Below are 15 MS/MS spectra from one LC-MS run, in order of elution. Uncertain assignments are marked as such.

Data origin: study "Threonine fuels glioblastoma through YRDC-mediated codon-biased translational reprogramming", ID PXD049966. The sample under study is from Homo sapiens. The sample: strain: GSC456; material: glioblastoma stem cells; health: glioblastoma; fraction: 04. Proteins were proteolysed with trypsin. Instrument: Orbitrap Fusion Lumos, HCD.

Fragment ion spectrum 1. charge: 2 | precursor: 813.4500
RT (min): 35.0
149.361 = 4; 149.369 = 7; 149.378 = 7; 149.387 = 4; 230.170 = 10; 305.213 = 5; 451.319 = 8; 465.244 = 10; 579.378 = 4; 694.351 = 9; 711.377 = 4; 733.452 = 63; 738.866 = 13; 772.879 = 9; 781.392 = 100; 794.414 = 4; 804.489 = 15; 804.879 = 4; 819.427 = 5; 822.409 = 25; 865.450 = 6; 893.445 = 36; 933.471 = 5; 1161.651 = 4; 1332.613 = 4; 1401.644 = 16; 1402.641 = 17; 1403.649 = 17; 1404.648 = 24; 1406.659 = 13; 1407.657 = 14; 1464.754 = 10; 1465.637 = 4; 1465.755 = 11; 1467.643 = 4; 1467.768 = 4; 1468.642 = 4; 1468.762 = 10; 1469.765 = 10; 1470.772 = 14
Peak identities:
305.213 cleaved tag
451.319 y1
465.244 b1
579.378 y2
694.351 b3
733.452 y4
794.414 a4
804.489 y5
822.409 b4
865.450 a5
893.445 b5
1161.651 y8
Candidates, best first: {"(+304.21)-C(+57.02)TQQAPGQK(+304.21)": "very strong, 99%"}
Elemental formula: C56[13C]14H118N16[15N]4O21S; Calculated monoisotopic mass: 1624.8852 Da; Mass error: +0.1 ppm; Peptide ends: one end was not made by the enzyme; Stretches of unproven order: T2-Q3, P6-G7

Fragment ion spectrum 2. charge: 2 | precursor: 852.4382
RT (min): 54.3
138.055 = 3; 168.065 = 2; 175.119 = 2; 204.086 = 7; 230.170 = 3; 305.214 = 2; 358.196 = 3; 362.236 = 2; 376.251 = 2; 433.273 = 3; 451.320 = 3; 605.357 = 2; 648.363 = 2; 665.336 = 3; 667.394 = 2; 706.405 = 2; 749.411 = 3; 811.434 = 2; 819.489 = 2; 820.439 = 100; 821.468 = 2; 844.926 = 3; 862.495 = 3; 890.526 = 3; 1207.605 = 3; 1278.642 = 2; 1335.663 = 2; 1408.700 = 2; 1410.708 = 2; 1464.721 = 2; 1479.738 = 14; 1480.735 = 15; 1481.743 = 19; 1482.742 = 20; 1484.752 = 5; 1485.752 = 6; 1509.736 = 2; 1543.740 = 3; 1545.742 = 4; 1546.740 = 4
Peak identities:
175.119 y1
305.214 cleaved tag
362.236 b1
433.273 b2
648.363 b5
749.411 b6
820.439 prec-CH4SO 2+
862.495 b7
1207.605 y13-CH4SO
1278.642 y14-CH4SO
Candidates, best first: {"(+304.21)-GAGSATLSM(+15.99)AYAGAR": "moderate, 80%"}

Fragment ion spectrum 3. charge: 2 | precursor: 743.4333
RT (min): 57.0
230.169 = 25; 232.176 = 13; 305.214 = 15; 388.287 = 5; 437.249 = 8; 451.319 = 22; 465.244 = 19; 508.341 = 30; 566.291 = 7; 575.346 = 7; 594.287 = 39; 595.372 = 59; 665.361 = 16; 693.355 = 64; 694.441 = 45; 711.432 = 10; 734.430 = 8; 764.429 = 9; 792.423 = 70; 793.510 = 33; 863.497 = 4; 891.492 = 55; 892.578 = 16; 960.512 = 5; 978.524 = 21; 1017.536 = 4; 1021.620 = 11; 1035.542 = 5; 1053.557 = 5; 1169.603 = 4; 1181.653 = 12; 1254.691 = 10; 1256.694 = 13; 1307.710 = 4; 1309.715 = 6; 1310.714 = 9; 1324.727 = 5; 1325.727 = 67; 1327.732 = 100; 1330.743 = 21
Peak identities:
305.214 cleaved tag
437.249 a1
451.319 y1
465.244 b1
508.341 y2
566.291 a2
594.287 b2
595.372 y3
665.361 a3
693.355 b3
694.441 y4
734.430 prec-H2O 2+
764.429 a4
792.423 b4
793.510 y5
863.497 a5
891.492 b5
892.578 y6
960.512 b6-H2O
978.524 b6
1017.536 b7-H2O
1021.620 y7
1035.542 b7
Candidates, best first: {"(+304.21)-C(+57.02)EVVVSGK(+304.21)": "very strong, 99%"}
Elemental formula: C52[13C]14H114N12[15N]4O19S; Calculated monoisotopic mass: 1484.8518 Da; Mass error: +0.2 ppm; Taxon: Homo sapiens; Peptide ends: one end was not made by the enzyme; Stretches of unproven order: none

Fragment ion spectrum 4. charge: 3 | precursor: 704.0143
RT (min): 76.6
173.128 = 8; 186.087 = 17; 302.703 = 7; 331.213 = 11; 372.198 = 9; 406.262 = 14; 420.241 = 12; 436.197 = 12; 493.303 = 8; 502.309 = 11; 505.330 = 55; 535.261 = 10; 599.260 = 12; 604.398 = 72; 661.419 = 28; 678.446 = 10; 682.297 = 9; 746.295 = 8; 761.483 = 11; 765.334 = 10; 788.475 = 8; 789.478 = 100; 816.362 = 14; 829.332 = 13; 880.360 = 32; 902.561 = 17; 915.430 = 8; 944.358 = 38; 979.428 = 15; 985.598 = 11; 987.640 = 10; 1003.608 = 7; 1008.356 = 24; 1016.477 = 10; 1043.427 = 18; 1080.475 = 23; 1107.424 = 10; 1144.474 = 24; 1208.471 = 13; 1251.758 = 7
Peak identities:
186.087 internal GQ
372.198 y4-CH4SO
406.262 b1
436.197 y4
505.330 b2
535.261 y5-CH4SO
599.260 y5
604.398 b3
661.419 b4
761.483 a5
789.478 b5
829.332 y7-CH4SO
902.561 b6
944.358 y8-CH4SO
985.598 b7-H2O
1003.608 b7
1008.356 y8
1043.427 y9-CH4SO
1107.424 y9
1144.474 y10-CH4SO
1208.471 y10
Candidates, best first: {"(+304.21)-TVVGQITVDMM(+31.99)YGGM(+15.99)R": "weak, 50%", "(+304.21)-TVVGQITVDM(+31.99)MYGGM(+15.99)R": "weak, 40%"}
The doubt is over which residue is modified.
Taxon: Homo sapiens

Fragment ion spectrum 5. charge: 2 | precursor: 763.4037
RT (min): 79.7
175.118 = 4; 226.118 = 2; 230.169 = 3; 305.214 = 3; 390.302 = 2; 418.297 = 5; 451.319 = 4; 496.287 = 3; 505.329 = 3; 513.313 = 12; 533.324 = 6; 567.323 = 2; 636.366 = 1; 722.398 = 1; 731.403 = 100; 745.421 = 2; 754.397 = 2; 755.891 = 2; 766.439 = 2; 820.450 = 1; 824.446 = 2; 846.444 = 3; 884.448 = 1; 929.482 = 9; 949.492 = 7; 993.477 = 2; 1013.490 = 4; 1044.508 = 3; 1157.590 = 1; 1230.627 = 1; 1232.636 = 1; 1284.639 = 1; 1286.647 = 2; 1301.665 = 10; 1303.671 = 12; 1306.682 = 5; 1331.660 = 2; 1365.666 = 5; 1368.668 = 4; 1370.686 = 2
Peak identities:
175.118 y1
305.214 cleaved tag
390.302 a1
418.297 b1
496.287 y4-NH3
505.329 a2
513.313 y4
533.324 b2
731.403 prec-CH4SO 2+
754.397 prec-H2O 2+
820.450 b5-CH4SO
846.444 y7
884.448 b5
929.482 y8-CH4SO
949.492 b6-CH4SO
993.477 y8
1013.490 b6
1044.508 y9-CH4SO
Candidates, best first: {"(+304.21)-LDM(+15.99)GFEPQIR": "very strong, 99%"}
Elemental formula: C61[13C]7H109N15[15N]2O20S; Calculated monoisotopic mass: 1524.7931 Da; Mass error: -0.2 ppm; Peptide ends: one end was not made by the enzyme; Stretches of unproven order: G4-F5, P7-I9

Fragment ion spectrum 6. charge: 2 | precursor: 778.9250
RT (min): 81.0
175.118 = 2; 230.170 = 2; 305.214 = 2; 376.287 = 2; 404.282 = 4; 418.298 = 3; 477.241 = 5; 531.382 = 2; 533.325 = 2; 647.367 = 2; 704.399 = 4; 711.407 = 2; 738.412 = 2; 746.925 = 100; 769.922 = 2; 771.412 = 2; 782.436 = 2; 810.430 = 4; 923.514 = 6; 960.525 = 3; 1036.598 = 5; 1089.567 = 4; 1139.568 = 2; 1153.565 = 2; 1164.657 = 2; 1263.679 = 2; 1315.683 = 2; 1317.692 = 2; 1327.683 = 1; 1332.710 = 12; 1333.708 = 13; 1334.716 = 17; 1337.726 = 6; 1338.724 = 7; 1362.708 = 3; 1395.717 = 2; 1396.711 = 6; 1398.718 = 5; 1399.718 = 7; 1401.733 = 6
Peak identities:
175.118 y1
305.214 cleaved tag
376.287 a1
404.282 b1
533.325 b2
647.367 b3
746.925 prec-CH4SO 2+
769.922 prec-H2O 2+
782.436 a4
810.430 b4
923.514 b5
960.525 y8-CH4SO
1036.598 b6
1089.567 y9-CH4SO
1153.565 y9
1164.657 b7
Candidates, best first: {"(+304.21)-VENYLIQM(+15.99)AR": "strong, 90%"}
Elemental formula: C62[13C]7H114N16[15N]2O20S; Calculated monoisotopic mass: 1555.8353 Da; Mass error: +0.1 ppm; Taxon: Homo sapiens; Peptide ends: one end was not made by the enzyme; Stretches of unproven order: M8-A9

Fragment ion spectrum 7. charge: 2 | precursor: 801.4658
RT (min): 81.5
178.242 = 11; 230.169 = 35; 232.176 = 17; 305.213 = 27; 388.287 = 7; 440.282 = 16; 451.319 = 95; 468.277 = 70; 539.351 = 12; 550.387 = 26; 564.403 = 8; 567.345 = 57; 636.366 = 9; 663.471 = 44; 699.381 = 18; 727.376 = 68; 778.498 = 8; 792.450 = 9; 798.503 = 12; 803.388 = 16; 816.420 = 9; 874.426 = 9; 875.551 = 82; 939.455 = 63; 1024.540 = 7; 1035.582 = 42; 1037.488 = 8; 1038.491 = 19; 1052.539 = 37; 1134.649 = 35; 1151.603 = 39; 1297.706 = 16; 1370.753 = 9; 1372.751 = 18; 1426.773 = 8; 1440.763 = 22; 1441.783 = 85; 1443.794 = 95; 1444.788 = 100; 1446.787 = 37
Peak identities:
305.213 cleaved tag
440.282 a1
451.319 y1
468.277 b1
539.351 a2
550.387 y2
567.345 b2
663.471 y3
699.381 a3
727.376 b3
778.498 y4
792.450 prec-H2O 2+
875.551 y5
939.455 b5
1024.540 a6
1035.582 y6
1052.539 b6
1134.649 y7
1151.603 b7
Candidates, best first: {"(+304.21)-YVC(+57.02)PDLVK(+304.21)": "very strong, 99%"}
Elemental formula: C61[13C]14H122N12[15N]4O19S; Calculated monoisotopic mass: 1600.9144 Da; Mass error: +1.7 ppm; Taxon: Homo sapiens; Peptide ends: one end was not made by the enzyme; Stretches of unproven order: none

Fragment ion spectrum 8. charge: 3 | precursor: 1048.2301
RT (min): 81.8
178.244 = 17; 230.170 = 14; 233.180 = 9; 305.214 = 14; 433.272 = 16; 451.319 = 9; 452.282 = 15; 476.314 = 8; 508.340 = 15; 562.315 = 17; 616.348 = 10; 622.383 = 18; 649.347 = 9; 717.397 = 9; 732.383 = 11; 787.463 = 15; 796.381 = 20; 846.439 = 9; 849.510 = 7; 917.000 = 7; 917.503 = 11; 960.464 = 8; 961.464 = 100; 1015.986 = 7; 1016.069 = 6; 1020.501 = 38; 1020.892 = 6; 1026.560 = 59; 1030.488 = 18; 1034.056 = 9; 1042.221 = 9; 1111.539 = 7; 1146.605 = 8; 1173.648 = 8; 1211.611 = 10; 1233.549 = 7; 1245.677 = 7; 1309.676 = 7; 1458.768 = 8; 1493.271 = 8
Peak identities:
305.214 cleaved tag
433.272 b1
451.319 y1
508.340 y2
562.315 b2
622.383 y3
649.347 b3
732.383 b4-CH4SO
787.463 y8 2+
796.381 b4
849.510 y5
917.000 y11 2+
917.503 y11 2+ isotope
1016.069 y13 2+
1026.560 prec-CH4SO 3+
1042.221 prec-NH3 3+
1111.539 b7
1146.605 b8-CH4SO
1173.648 y16 2+
1245.677 b9-CH4SO
1309.676 b9
Candidates, best first: {"(+304.21)-QESM(+15.99)PFAVVGSDK(+304.21)EYQVNGK(+304.21) selected as M+1": "very strong, 99%"}
Elemental formula: C120[13C]21H224N28[15N]6O43S; Calculated monoisotopic mass: 3140.6634 Da; Taxon: Homo sapiens; Stretches of unproven order: P5-A7, G10-D12, K13-Y15, Q16-V17

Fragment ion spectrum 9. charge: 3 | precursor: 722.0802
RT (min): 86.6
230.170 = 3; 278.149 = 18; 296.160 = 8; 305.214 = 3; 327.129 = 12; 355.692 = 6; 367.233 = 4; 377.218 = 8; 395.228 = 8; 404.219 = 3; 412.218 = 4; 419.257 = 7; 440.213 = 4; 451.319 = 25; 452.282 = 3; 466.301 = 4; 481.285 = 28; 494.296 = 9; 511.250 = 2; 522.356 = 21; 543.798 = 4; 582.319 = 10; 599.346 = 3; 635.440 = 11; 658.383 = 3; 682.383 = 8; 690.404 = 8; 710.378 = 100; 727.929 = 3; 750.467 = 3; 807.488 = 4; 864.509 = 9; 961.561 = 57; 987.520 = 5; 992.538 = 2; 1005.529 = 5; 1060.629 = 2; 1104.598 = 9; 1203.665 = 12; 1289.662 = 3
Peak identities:
278.149 internal PPT-H2O
296.160 internal PPT
305.214 cleaved tag
327.129 internal PGGD
395.228 internal PPTV
419.257 b1
440.213 internal PGGDL
451.319 y1
481.285 y7 2+
494.296 internal PPTVV
511.250 internal PGGDLA
522.356 y2
582.319 b2
635.440 y3
682.383 a3
710.378 b3
727.929 y12 2+
750.467 y4
807.488 y5
864.509 y6
961.561 y7
987.520 b6-H2O
1005.529 b6
1060.629 y8
1104.598 b7
1203.665 b8
Candidates, best first: {"(+304.21)-NYQPPTVVPGGDLAK(+304.21)": "very strong, 99%"}
Elemental formula: C86[13C]14H160N20[15N]4O28; Calculated monoisotopic mass: 2163.2185 Da; Mass error: +0.1 ppm; Peptide ends: one end was not made by the enzyme; Stretches of unproven order: P4-T6

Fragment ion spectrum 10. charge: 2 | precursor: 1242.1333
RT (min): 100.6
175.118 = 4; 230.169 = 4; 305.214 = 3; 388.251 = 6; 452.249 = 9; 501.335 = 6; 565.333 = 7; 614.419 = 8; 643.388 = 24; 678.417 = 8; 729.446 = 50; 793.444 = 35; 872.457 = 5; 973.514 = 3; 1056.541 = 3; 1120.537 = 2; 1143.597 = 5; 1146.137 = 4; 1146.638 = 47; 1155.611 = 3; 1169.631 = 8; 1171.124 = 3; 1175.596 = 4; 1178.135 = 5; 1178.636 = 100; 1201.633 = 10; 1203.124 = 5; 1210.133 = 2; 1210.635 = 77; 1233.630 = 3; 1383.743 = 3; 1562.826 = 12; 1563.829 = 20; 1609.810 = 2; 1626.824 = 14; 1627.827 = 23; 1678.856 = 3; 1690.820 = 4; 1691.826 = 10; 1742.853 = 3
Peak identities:
175.118 y1
305.214 cleaved tag
643.388 y6
872.457 y8
1056.541 y10-CH4SO
1120.537 y10
1155.611 y11-CH4SO
1210.133 prec-CH4SO 2+
1233.630 prec-NH3 2+
Candidates, best first: {"(+304.21)-M(+31.99)LLDPMGGIVM(+15.99)TNDGNAILR": "very weak, 25%", "(+304.21)-MLLDPM(+31.99)GGIVM(+15.99)TNDGNAILR": "very weak, 10%"}
The doubt is over which residue is modified.

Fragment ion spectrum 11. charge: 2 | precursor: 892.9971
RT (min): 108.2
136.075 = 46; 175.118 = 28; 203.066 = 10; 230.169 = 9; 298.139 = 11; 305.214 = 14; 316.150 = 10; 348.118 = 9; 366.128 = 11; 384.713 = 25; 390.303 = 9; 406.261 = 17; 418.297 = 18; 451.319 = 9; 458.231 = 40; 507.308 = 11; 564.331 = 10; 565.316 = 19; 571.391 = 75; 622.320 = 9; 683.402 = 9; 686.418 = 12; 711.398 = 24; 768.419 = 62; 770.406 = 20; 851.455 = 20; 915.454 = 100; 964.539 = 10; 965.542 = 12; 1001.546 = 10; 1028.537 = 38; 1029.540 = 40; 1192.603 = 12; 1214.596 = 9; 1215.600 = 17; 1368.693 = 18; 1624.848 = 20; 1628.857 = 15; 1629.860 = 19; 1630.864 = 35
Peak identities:
136.075 immonium Y
175.118 y1
305.214 cleaved tag
390.303 a1
418.297 b1
571.391 y5
686.418 y6
1001.546 y9-NH3
1214.596 b8
Candidates, best first: {"(+304.21)-LGEYGFQN(+0.98)ALIVR": "moderate, 65%"}

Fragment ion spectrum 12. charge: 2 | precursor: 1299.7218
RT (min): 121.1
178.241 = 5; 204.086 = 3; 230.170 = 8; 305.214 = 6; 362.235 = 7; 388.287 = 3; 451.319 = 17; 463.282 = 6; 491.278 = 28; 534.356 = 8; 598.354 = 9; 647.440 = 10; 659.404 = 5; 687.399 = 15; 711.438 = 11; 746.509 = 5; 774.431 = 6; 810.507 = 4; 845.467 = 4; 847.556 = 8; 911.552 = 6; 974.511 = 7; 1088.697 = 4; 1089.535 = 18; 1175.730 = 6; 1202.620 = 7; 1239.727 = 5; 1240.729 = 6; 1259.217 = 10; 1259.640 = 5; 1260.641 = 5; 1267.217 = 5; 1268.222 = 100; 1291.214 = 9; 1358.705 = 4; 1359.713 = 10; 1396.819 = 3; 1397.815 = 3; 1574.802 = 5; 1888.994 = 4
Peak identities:
305.214 cleaved tag
362.235 b1
451.319 y1
463.282 a2
491.278 b2
534.356 y2-CH4SO
598.354 y2
647.440 y3-CH4SO
659.404 a4
687.399 b4
711.438 y3
746.509 y4-CH4SO
774.431 b5
810.507 y4
845.467 b6
847.556 y5-CH4SO
911.552 y5
974.511 b7
1088.697 y8-CH4SO
1089.535 b8
1175.730 y9-CH4SO
1202.620 b9
1239.727 y9
1240.729 y9 isotope
1259.640 b10
1260.641 b10 isotope
1267.217 prec-CH4SO 2+
1358.705 b11
1359.713 b11 isotope
Candidates, best first: {"(+304.21)-GEPVSAEDLGVSGALTVLM(+15.99)K(+304.21) selected as M+1": "very strong, 99%"}
Elemental formula: C101[13C]14H195N23[15N]4O37S; Calculated monoisotopic mass: 2596.4279 Da; Taxon: Homo sapiens; Stretches of unproven order: P3-V4, S12-L15

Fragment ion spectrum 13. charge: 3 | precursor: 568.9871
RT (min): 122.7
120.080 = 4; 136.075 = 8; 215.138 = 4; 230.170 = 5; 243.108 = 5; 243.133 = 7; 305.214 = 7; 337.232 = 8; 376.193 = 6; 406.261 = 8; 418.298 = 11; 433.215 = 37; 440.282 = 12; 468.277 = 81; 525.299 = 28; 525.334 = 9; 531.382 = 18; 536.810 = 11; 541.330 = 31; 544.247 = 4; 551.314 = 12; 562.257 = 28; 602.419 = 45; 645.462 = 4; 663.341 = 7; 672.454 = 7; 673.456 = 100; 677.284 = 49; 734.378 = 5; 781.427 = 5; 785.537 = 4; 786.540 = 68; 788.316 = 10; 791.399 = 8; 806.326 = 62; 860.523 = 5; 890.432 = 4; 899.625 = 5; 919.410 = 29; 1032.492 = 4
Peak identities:
215.138 internal LE-CO
243.133 internal LE
305.214 cleaved tag
376.193 y4
418.298 b1
433.215 y5
531.382 b2
544.247 y6-H2O
562.257 y6
602.419 b3
645.462 a4
673.456 b4
677.284 y7
786.540 b5
788.316 y8-H2O
806.326 y8
899.625 b6
919.410 y9
1032.492 y10
Candidates, best first: {"(+304.21)-LLAALLEDEGGSGR": "very strong, 99%"}
Elemental formula: C67[13C]7H126N18[15N]2O25; Calculated monoisotopic mass: 1703.9379 Da; Mass error: +0.9 ppm; Taxon: Homo sapiens; Stretches of unproven order: G11-R14

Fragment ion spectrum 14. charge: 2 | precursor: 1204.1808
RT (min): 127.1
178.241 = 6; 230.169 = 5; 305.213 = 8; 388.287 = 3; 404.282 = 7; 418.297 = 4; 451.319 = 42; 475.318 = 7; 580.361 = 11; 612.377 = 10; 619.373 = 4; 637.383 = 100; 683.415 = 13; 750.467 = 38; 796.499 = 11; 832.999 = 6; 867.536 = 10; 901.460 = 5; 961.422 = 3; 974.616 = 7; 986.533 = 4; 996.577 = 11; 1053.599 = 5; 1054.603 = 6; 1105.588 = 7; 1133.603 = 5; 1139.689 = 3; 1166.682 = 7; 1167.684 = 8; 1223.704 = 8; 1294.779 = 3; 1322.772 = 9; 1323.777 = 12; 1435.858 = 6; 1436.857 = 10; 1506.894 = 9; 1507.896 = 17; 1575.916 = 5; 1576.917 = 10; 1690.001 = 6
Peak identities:
305.213 cleaved tag
404.282 b1
451.319 y1
475.318 b2
580.361 y2
612.377 b3
619.373 y3-H2O
637.383 y3
683.415 b4
750.467 y4
796.499 b5
867.536 b6
901.460 y5
996.577 b7
1053.599 b8
1054.603 b8 isotope
1166.682 b9
1167.684 b9 isotope
1223.704 b10
1294.779 a11
1322.772 b11
1323.777 b11 isotope
1435.858 b12
1506.894 b13
1507.896 b13 isotope
Candidates, best first: {"(+304.21)-VAHALAEGLGVIAC(+47.98)IGEK(+304.21)": "strong, 90%"}
Elemental formula: C93[13C]14H181N23[15N]4O32S; Calculated monoisotopic mass: 2406.3438 Da; Mass error: +1.4 ppm; Taxon: Homo sapiens; Stretches of unproven order: none

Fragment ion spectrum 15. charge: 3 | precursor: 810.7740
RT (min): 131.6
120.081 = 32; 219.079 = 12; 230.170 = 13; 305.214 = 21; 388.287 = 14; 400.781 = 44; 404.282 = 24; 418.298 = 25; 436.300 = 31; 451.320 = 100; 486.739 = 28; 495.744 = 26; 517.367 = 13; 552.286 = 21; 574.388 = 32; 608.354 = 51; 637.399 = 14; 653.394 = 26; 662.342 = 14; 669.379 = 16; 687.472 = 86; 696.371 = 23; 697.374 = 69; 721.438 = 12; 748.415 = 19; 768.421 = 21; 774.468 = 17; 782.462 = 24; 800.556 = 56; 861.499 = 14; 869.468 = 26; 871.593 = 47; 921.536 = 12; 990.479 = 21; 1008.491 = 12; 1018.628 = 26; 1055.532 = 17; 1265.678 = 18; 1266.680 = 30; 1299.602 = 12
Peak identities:
219.079 internal AM(+15.99)
305.214 cleaved tag
404.282 b1
451.320 y1
517.367 b2
574.388 b3
653.394 y2
687.472 b4
768.421 y3
800.556 b5
869.468 y4
871.593 b6
1018.628 b7
1055.532 y6
1299.602 y8
Candidates, best first: {"(+304.21)-VLGILAM(+15.99)IDEGETDW(+15.99)K(+304.21)": "moderate, 75%"}